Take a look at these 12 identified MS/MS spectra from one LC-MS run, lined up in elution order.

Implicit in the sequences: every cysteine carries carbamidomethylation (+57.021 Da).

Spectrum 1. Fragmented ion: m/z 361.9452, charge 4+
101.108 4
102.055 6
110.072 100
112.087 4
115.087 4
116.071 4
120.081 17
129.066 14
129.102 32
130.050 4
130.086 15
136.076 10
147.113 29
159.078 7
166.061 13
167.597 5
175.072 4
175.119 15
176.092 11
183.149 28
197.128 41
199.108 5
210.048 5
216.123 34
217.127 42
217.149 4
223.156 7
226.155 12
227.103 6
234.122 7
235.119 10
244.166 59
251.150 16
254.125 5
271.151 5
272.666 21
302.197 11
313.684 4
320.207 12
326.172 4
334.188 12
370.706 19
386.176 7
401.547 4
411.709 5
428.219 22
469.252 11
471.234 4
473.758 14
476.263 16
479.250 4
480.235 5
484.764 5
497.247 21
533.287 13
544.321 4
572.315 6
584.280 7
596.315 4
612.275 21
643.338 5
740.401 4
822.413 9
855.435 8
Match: EIHPIDNRPEPK
Chance of being right: 0.99
Peak annotations: 110.072 is immonium H; 244.166 is y2; 129.102 is y1-H2O; 147.113 is y1; 428.219 is y7²⁺; 497.247 is NRPE internal; 370.706 is y6²⁺; 130.086 is y1-NH3; 533.287 is y9²⁺; 226.155 is y2-H2O; 855.435 is y7; 386.176 is DNR internal; 572.315 is b5-H2O; 102.055 is a1; 484.764 is y8²⁺; 479.250 is b8-H2O²⁺; 596.315 is PIDNR internal; 112.087 is immonium R-NH3; 326.172 is PID internal; 740.401 is y6; 313.684 is y5²⁺; 101.108 is immonium K; 401.547 is y10³⁺

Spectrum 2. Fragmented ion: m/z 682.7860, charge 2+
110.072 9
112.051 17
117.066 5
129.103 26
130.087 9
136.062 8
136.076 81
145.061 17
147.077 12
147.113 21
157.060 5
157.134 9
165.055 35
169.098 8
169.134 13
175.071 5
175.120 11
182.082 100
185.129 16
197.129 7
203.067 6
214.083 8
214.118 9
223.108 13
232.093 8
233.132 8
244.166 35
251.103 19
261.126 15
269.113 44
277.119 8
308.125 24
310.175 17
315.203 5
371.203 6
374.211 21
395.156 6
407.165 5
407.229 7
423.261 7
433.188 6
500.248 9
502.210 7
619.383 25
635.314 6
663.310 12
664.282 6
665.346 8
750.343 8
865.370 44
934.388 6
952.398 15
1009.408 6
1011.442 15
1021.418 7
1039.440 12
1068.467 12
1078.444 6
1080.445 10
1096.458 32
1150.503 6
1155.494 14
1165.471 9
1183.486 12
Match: VDREYSDSSGSY
Chance of being right: 0.99
Peak annotations: 182.082 is y1; 136.076 is immonium Y; 269.113 is y2; 865.370 is b7; 1096.458 is b10; 308.125 is y3-H2O; 251.103 is y2-H2O; 145.061 is SG internal; 1011.442 is a9; 952.398 is b8; 1155.494 is a11; 1039.440 is b9; 1183.486 is b11; 147.077 is SS-CO internal; 663.310 is b5; 1068.467 is a10; 1165.471 is b11-H2O; 500.248 is b4; 232.093 is SSG internal; 750.343 is b6; 214.083 is SSG-H2O internal; 1021.418 is b9-H2O; 203.067 is SD internal; 433.188 is b7²⁺; 635.314 is a5; 1078.444 is b10-H2O; 934.388 is b8-H2O; 395.156 is y4-H2O; 371.203 is b3; 157.060 is SS-H2O internal; 117.066 is SG-CO internal; 175.071 is SS internal

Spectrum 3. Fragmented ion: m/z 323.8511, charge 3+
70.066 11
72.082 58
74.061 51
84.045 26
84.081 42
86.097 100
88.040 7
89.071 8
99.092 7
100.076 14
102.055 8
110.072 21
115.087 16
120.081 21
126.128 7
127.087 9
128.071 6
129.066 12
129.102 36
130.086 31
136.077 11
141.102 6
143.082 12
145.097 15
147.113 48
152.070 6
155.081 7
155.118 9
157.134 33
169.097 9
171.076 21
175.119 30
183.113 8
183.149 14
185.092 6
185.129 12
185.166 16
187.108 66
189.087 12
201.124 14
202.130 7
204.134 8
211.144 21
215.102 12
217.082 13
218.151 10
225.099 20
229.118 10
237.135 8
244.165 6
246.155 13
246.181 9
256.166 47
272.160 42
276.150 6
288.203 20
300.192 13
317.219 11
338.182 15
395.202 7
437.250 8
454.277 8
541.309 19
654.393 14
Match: TDVLSHVAK
Chance of being right: 0.99
Peak annotations: 86.097 is immonium L/I; 72.082 is immonium V; 74.061 is y1²⁺; 147.113 is y1; 84.081 is immonium K-NH3; 129.102 is y1-H2O; 130.086 is y1-NH3; 110.072 is immonium H; 541.309 is y5; 338.182 is LSH internal; 201.124 is y2-NH3; 654.393 is y6; 217.082 is b2; 300.192 is y3-NH3; 189.087 is a2; 317.219 is y3; 218.151 is y2; 437.250 is y4-NH3; 454.277 is y4; 88.040 is immonium D; 395.202 is SHVA internal

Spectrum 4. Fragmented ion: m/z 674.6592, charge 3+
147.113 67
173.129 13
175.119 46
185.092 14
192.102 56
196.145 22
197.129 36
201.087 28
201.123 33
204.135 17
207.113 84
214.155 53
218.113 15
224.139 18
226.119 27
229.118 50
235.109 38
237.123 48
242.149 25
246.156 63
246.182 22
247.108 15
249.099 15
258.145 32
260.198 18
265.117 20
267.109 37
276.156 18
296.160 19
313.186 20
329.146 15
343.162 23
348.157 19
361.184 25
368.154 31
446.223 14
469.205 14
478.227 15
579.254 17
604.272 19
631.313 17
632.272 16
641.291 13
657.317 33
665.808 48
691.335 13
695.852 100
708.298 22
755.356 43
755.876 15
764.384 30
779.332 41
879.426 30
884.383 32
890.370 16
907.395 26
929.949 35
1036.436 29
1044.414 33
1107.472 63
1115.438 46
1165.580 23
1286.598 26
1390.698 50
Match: YTTEHPQAEQIRYEEK
Chance of being right: 0.90
Peak annotations: 695.852 is y11²⁺; 147.113 is y1; 1390.698 is y11; 237.123 is a2; 929.949 is y15²⁺; 258.145 is y2-H2O; 368.154 is TEH internal; 764.384 is y12²⁺; 879.426 is y14²⁺; 1165.580 is y9; 265.117 is b2; 604.272 is a5; 348.157 is b3-H2O; 276.156 is y2; 632.272 is b5; 329.146 is QAE internal; 247.108 is b2-H2O; 755.876 is y12-NH3²⁺; 469.205 is TTEH internal; 641.291 is b11-NH3²⁺

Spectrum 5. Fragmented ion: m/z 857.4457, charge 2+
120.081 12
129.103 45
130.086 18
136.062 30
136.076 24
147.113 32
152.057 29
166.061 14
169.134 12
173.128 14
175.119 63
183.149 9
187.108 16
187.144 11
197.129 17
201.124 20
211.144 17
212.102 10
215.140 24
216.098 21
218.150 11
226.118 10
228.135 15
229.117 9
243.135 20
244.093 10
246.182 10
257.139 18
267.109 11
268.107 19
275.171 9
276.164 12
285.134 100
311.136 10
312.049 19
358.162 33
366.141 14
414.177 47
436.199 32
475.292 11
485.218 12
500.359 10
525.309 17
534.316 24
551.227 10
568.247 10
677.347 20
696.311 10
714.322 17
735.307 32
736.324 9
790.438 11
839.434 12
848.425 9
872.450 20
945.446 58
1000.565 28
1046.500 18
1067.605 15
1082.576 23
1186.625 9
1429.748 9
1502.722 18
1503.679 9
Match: FHEATQPIISDSLQK
Chance of being right: 0.99
Peak annotations: 285.134 is b2; 414.177 is b3; 129.103 is y1-H2O; 147.113 is y1; 1000.565 is y9; 677.347 is y6; 130.086 is y1-NH3; 257.139 is a2; 714.322 is b6; 120.081 is immonium F; 485.218 is b4; 475.292 is y4; 790.438 is y7; 568.247 is b5-H2O; 696.311 is b6-H2O; 275.171 is y2; 1429.748 is y13

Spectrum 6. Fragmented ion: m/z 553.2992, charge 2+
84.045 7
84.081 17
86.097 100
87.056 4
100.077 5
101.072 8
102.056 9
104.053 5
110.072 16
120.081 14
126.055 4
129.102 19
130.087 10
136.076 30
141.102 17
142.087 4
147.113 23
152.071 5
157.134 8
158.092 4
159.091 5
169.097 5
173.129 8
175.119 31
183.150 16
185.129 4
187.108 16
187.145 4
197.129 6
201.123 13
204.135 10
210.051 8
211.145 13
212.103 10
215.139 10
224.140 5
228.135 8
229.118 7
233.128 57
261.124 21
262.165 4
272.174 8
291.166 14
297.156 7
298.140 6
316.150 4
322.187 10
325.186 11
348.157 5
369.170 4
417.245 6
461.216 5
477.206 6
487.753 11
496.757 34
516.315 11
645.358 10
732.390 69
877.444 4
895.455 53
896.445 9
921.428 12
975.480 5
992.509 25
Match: IPYSEVIER
Chance of being right: 0.99
Peak annotations: 86.097 is immonium L/I; 732.390 is y6; 233.128 is PY-CO internal; 895.455 is y7; 496.757 is y8²⁺; 175.119 is y1; 136.076 is immonium Y; 992.509 is y8; 261.124 is PY internal; 183.150 is a2; 211.145 is b2; 201.123 is EV-CO internal; 516.315 is y4; 487.753 is y8-H2O²⁺; 645.358 is y5; 102.056 is immonium E; 84.045 is immonium E-H2O; 229.118 is EV internal; 417.245 is y3; 298.140 is SEV-H2O internal; 348.157 is PYS internal; 975.480 is y8-NH3; 877.444 is y7-H2O; 158.092 is y1-NH3; 316.150 is SEV internal

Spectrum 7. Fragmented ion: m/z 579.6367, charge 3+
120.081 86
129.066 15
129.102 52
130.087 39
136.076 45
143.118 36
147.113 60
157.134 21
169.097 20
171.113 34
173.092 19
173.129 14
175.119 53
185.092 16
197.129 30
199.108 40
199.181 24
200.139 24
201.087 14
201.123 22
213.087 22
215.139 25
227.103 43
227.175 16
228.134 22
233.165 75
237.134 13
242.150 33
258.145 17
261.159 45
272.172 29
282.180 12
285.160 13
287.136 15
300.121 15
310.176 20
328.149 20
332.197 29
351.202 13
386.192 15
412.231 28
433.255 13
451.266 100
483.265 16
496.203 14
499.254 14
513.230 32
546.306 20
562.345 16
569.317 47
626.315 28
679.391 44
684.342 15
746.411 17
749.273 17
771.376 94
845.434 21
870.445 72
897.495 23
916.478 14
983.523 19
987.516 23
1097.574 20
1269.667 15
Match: GALPETANIVSDGHTVR
Chance of being right: 0.99
Peak annotations: 771.376 is y7; 870.445 is y8; 175.119 is y1; 569.317 is y5; 242.150 is b3; 513.230 is PETAN internal; 626.315 is PETANI internal; 328.149 is PET internal; 1097.574 is y10; 983.523 is y9; 483.265 is y9-H2O²⁺; 386.192 is y7²⁺; 287.136 is TAN internal; 684.342 is y6; 1269.667 is y12; 129.066 is b2; 499.254 is y14³⁺; 285.160 is y5²⁺; 282.180 is ALP internal

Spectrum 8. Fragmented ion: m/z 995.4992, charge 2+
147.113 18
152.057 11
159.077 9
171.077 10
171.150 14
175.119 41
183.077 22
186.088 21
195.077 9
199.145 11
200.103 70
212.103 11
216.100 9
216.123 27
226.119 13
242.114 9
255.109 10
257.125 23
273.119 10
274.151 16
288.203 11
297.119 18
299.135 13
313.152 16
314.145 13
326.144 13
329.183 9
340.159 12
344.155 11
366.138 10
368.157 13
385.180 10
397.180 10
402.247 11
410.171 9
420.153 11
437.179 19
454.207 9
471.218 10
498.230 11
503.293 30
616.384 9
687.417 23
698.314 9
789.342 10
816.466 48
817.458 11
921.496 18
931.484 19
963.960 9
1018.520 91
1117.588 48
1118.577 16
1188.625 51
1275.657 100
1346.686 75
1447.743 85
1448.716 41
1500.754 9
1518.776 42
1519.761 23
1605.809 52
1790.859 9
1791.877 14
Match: AQGQSATASAVSDEALTNIR
Chance of being right: 0.99
Peak annotations: 1275.657 is y12; 1018.520 is y9; 1447.743 is y14; 1346.686 is y13; 200.103 is b2; 1605.809 is y16; 1188.625 is y11; 1117.588 is y10; 816.466 is y7; 1518.776 is y15; 175.119 is y1; 503.293 is y4; 687.417 is y6; 257.125 is b3; 183.077 is b2-NH3; 186.088 is QG internal; 931.484 is y8; 314.145 is QGQ internal; 368.157 is b4-NH3; 288.203 is y2; 402.247 is y3; 344.155 is GQSA internal; 385.180 is b4; 255.109 is GQS-H2O internal; 273.119 is GQS internal; 698.314 is b8-NH3; 616.384 is y5; 1500.754 is y15-H2O; 216.100 is QS internal; 159.077 is SA internal; 454.207 is b5-H2O; 329.183 is LTN internal

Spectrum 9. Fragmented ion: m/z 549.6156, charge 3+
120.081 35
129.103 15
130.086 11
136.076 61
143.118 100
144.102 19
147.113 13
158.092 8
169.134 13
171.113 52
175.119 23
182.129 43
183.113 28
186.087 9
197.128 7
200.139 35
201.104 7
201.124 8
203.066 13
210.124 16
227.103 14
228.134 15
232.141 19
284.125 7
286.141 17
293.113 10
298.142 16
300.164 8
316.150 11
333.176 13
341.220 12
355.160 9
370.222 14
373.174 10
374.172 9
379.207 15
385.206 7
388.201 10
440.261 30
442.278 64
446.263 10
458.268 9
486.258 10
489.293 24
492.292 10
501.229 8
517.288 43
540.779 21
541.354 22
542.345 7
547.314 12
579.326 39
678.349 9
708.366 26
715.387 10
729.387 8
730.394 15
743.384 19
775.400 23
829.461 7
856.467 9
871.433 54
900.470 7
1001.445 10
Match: RVNFPEEPMTLGEK
Chance of being right: 0.99
Peak annotations: 517.288 is b4; 120.081 is b2-NH3²⁺; 489.293 is a4; 775.400 is y7; 743.384 is b6; 129.103 is y1-H2O; 370.222 is b3; 147.113 is y1; 333.176 is y3; 547.314 is y5; 316.150 is y3-NH3; 130.086 is y1-NH3; 388.201 is y7²⁺; 715.387 is a6; 446.263 is y4; 678.349 is y6

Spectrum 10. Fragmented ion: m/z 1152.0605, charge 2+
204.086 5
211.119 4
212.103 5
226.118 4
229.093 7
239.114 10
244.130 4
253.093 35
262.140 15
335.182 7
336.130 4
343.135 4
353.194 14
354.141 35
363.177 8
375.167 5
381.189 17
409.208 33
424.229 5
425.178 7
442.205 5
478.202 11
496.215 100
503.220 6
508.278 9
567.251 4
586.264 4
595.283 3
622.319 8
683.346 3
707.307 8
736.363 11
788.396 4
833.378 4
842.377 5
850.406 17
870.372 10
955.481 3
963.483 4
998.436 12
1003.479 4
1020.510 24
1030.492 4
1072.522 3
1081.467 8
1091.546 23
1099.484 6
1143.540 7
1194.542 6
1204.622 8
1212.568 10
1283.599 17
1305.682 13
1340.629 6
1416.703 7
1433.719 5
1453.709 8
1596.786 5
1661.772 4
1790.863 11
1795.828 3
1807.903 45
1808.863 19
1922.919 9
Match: AATHDPNYQTLAGLNNNVFDK
Chance of being right: 0.99
Peak annotations: 496.215 is b5; 1807.903 is y16; 354.141 is THD internal; 253.093 is HD internal; 409.208 is y3; 1020.510 is y9; 1091.546 is y10; 381.189 is b4; 1283.599 is b12; 850.406 is y7; 262.140 is y2; 353.194 is a4; 1305.682 is y12; 998.436 is b9; 1790.863 is y16-NH3; 736.363 is y6; 478.202 is b5-H2O; 239.114 is TH internal; 1212.568 is b11; 870.372 is b8; 508.278 is y4; 1922.919 is y17; 622.319 is y5; 1204.622 is y11; 1453.709 is b14; 707.307 is b7; 1081.467 is b10-H2O; 363.177 is b4-H2O; 425.178 is ATHD internal; 229.093 is NN internal; 1416.703 is y13-NH3; 1143.540 is prec-NH3²⁺; 1194.542 is b11-H2O; 1340.629 is b13; 1099.484 is b10; 1596.786 is y14; 842.377 is a8; 1433.719 is y13; 442.205 is NNNV internal; 212.103 is PN internal; 375.167 is PNY internal; 833.378 is y7-NH3; 336.130 is THD-H2O internal; 963.483 is y8; 1030.492 is y18²⁺; 226.118 is b3-H2O; 244.130 is b3; 343.135 is NNN internal; 211.119 is TH-CO internal; 1003.479 is y9-NH3; 1072.522 is y19-NH3²⁺; 1795.828 is b17

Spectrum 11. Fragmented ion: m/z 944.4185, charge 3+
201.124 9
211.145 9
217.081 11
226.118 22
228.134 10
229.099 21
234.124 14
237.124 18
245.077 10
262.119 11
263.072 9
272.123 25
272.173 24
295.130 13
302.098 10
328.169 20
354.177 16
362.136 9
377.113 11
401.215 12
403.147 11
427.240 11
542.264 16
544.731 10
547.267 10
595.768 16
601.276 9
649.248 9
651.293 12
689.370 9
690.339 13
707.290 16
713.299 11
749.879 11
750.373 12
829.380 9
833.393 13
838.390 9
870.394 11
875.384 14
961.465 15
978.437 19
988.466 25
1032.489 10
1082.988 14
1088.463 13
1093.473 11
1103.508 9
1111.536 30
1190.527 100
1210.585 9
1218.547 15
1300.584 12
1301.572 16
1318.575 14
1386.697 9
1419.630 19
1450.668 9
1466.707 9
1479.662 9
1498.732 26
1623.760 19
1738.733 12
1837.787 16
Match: YTDEGTPMVVDGFTQPDCETYLHR
Chance of being right: 0.90
Peak annotations: 1190.527 is y9; 272.123 is VDG internal; 328.169 is PMV internal; 978.437 is y7; 1419.630 is y11; 237.124 is a2; 542.264 is PMVVD internal; 595.768 is y9²⁺; 1837.787 is y15; 1301.572 is y10-NH3; 1318.575 is y10; 1082.988 is y18²⁺; 1300.584 is y10-H2O; 651.293 is y10-NH3²⁺; 1738.733 is b16; 1093.473 is b10; 302.098 is DEG internal; 649.248 is b6-H2O; 689.370 is y5; 362.136 is b3-H2O

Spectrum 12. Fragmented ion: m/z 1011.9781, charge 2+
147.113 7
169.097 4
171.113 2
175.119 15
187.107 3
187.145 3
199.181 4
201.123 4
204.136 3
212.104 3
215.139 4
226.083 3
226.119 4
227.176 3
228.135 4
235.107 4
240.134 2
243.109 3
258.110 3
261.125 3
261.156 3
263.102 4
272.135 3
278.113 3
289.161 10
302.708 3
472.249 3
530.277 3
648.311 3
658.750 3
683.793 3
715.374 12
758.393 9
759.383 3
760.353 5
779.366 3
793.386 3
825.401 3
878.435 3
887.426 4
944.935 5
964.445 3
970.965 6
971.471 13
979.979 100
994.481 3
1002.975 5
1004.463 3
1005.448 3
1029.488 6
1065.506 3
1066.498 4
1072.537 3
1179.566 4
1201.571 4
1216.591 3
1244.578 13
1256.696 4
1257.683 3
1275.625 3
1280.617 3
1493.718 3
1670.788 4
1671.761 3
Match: FPERIDELEDM(ox)LTENR
Chance of being right: 0.90
Peak annotations: 979.979 is prec-CH4SO²⁺; 175.119 is y1; 1244.578 is b10; 715.374 is y6-CH4SO; 289.161 is y2; 758.393 is b6; 1002.975 is prec-H2O²⁺; 887.426 is b7; 1201.571 is y10-CH4SO; 1670.788 is b14-CH4SO; 825.401 is y13²⁺; 530.277 is b4; 1216.591 is a10; 779.366 is y6; 1005.448 is y8-H2O; 272.135 is y2-NH3

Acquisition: The study covers Caenorhabditis elegans and Homo sapiens. The peptides come from proteins digested with trypsin. Instrument and fragmentation method: Q Exactive HF, HCD.